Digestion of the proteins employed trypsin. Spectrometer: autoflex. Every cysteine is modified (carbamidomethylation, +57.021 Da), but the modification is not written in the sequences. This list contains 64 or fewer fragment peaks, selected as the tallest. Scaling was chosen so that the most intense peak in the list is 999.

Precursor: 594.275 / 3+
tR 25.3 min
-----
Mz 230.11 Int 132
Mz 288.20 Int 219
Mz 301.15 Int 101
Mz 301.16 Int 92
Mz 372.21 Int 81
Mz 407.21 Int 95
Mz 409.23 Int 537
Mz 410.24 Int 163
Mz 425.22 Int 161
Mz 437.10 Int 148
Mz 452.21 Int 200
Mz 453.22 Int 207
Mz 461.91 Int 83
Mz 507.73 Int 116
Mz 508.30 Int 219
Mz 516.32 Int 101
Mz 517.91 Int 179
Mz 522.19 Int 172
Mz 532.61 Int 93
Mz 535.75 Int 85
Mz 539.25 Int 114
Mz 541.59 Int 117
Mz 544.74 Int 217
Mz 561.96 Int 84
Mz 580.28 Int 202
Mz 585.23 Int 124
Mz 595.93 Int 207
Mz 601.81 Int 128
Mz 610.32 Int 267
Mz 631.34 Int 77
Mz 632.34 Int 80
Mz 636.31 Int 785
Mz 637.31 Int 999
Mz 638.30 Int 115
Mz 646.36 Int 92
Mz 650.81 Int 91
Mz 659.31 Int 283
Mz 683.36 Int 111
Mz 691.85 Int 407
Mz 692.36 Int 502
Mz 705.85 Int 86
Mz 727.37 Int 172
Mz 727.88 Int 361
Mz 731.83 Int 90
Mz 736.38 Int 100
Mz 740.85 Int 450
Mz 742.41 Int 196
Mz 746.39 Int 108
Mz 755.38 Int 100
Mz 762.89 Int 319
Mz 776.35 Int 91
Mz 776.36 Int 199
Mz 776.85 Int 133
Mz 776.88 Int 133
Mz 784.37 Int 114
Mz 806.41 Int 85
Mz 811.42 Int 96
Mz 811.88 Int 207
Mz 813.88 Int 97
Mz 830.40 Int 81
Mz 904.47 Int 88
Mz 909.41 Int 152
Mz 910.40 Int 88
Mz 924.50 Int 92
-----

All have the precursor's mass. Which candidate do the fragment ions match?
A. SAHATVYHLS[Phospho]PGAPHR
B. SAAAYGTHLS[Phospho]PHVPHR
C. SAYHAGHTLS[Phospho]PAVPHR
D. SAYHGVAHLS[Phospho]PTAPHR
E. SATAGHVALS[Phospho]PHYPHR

SAAAYGTHLS[Phospho]PHVPHR, candidate B.

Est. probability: 0.99
Marked peaks:
230.11	b3
301.15	b4
409.23	y3
508.30	y4
517.91	y13^3
541.59	y14^3
580.28	y9^2
610.32	y11-H3PO4^2
659.31	y11^2
691.85	y12-H3PO4^2
692.36	y12-H3PO4^2 13C
727.37	y13-H3PO4^2
731.83	y12-H2O^2
740.85	y12^2
742.41	y6
762.89	y14-H3PO4^2
776.36	y13^2
811.42	y7-H3PO4
811.88	y14^2
909.41	y7
924.50	y8-H3PO4